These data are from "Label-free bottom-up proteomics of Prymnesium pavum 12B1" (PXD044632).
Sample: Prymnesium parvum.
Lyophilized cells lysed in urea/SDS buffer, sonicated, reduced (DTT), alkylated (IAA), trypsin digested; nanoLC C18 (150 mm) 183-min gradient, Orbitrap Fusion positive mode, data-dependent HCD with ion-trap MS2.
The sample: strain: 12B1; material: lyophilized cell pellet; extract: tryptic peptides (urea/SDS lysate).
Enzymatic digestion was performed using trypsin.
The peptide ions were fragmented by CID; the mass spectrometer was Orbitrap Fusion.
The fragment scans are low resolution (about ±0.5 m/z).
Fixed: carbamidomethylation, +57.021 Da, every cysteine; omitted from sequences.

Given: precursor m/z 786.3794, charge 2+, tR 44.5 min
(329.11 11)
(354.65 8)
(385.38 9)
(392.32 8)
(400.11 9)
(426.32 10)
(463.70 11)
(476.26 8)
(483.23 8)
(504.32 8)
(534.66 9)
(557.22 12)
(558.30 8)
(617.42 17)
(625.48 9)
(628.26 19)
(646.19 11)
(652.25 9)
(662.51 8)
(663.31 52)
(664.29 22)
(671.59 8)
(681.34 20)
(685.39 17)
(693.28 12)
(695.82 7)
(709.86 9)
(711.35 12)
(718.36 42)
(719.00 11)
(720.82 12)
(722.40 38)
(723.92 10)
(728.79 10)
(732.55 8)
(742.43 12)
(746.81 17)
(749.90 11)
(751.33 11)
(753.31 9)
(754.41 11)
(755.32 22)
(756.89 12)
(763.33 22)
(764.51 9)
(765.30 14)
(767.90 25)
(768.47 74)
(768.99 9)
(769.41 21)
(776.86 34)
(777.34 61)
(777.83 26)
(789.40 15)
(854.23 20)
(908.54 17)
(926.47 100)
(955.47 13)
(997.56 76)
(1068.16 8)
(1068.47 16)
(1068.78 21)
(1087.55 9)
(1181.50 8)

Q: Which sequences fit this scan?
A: MDGSLAAHATQSNLR (0.99)

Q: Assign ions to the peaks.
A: 392.32 b8++ | 463.70 y8++ | 476.26 a5 | 504.32 b5 | 557.22 b6-H2O | 617.42 y5 | 628.26 b7-H2O | 646.19 b7 | 663.31 y13++ | 718.36 y6 | 720.82 y14++ | 765.30 b8-H2O | 777.34 parent-H2O++ | 789.40 y7 | 854.23 b9 | 926.47 y8 | 955.47 b10 | 997.56 y9 | 1068.47 y10 | 1181.50 y11